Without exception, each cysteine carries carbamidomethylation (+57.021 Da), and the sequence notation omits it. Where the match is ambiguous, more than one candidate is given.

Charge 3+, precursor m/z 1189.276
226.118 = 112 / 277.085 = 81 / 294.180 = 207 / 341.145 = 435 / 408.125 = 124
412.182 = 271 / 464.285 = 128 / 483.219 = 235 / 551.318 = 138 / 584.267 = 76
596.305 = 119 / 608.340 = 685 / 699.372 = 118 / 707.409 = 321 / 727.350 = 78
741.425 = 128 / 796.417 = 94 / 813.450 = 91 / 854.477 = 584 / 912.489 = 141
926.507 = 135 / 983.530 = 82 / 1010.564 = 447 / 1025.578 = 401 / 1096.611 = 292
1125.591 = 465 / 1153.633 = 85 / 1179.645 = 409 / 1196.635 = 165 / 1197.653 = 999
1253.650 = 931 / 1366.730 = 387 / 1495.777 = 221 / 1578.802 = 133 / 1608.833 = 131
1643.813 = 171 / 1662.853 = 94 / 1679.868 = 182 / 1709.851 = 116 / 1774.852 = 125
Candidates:
* LPVVNFAAGGVATPQDAALMM[Oxidation]ELGADGVFVGSGIFK (0.50)
* LPVVNFAAGGVATPQDAALM[Oxidation]MELGADGVFVGSGIFK (0.50)
Too few site-determining ions to place the modification firmly.
From protein: Pyridoxal 5'-phosphate synthase subunit PdxS (pdxS, P60797)
Residues: 206-241
Organism: Staphylococcus aureus
Observed mass: 3564.806 Da
Marked peaks (top candidate): {"b13": 1197.653, "y13": 1253.650, "y6": 608.340, "y8": 854.477, "y11": 1125.591, "y10": 1010.564, "internal PQD": 341.145, "b13-H2O": 1179.645, "b11": 1025.578, "y14": 1366.730, "y7": 707.409, "b12": 1096.611, "internal PQDA": 412.182, "internal PQDAA": 483.219, "y15": 1495.777, "y2": 294.180, "b18": 1679.868, "y12": 1196.635, "y5": 551.318, "b10": 926.507, "b17": 1608.833, "b7": 741.425, "y4": 464.285, "internal MM[Oxidation]E": 408.125, "internal PQDAAL": 596.305, "y17-CH4SO": 1709.851, "internal PQ": 226.118, "b18-NH3": 1662.853, "internal M[Oxidation]E": 277.085}

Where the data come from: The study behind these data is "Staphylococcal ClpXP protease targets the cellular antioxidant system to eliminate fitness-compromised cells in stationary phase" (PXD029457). The sample comes from Staphylococcus aureus. Cleaved with trypsin. These spectra were measured on Orbitrap Fusion Lumos.